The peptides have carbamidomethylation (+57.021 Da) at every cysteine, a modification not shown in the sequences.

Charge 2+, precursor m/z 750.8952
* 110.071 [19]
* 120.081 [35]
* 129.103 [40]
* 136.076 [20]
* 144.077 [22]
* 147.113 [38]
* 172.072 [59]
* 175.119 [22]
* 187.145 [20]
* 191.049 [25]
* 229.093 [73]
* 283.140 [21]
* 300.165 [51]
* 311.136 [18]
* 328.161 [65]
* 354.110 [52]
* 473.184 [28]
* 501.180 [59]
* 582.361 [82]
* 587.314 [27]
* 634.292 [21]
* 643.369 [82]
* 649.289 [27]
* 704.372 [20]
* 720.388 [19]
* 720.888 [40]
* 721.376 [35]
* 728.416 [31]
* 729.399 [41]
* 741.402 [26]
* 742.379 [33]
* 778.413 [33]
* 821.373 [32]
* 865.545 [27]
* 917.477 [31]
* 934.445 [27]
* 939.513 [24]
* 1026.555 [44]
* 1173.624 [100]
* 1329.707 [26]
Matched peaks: 1173.624 y10, 229.093 b2, 328.161 b3, 172.072 b1, 300.165 a3, 1026.555 y9, 129.103 y1-H2O, 147.113 y1, 120.081 Imm-F, 742.379 parent-NH3^2, 649.289 b6, 587.314 y10^2, 1329.707 y12, 144.077 a1, 110.071 Imm-H, 311.136 b3-NH3
Peptide call: (carb)-QGVFSSLNHIVEK
Chance of being right: 0.99
PTMs: carbamylation on the N-terminus; Chemical formula: C66H105N19O21; Calculated mass: 1499.7732 Da; Precursor error: +1.7 ppm; Share of listed intensity explained: 45%; Backbone bonds with an ion: 6 of 12; Observed mass: 1499.776 Da

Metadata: This sample is of Homo sapiens origin. Experimental condition: strain: U2OS; treatment: hydroxyurea; time: 2 h; extract: His10-SUMO-2 conjugate purification (denaturing). Proteins were digested with trypsin. Fragmentation | HCD.